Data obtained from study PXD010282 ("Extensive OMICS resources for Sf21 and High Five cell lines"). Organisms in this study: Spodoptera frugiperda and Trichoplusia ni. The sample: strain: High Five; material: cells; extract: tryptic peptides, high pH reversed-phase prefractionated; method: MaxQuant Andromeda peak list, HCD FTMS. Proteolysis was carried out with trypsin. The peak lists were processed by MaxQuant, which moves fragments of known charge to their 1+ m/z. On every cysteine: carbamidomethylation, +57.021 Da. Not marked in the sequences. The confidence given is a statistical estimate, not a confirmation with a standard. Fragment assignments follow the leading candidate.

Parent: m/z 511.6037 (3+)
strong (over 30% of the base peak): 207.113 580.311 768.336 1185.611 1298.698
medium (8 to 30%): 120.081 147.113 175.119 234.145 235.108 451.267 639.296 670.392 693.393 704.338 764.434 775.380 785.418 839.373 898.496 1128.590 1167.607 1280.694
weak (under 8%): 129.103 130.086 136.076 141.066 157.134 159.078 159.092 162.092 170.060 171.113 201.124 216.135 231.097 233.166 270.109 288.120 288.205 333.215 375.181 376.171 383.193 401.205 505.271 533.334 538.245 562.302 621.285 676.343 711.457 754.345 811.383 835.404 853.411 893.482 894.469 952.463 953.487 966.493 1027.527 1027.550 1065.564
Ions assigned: 147.113 = y1; 234.145 = y2; 333.215 = y3; 533.334 = y5; 670.392 = y6; 785.418 = y7; 898.496 = y8; 1027.550 = y9; 1128.590 = y10; 1185.611 = y11; 1298.698 = y12; 235.108 = b2; 129.103 = y1-18; 130.086 = y1-17; 216.135 = y2-18; 505.271 = y9-18^2; 1167.607 = y11-18; 1280.694 = y12-18; 207.113 = a2; 141.066 = internal-GT-18; 159.078 = internal-GT; 171.113 = internal-IG; 201.124 = internal-TV; 231.097 = internal-TE; 270.109 = internal-GTE-18; 288.120 = internal-GTE; 401.205 = internal-IGTE; 120.081 = imm F
Top candidate: SFIGTEIDHTVVSK
Match confidence: confident, 99%
Modified residues: none | Mass error: +0.7 ppm | Matched intensity: 55% | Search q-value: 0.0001 | Protein: Nesprin-1-like isoform X1 (LOC113497210, A0A7E5VVT2) | Taxon: Trichoplusia ni | Neutral mass: 1531.789 Da | Order taken from the database: S1-F2, T10-V11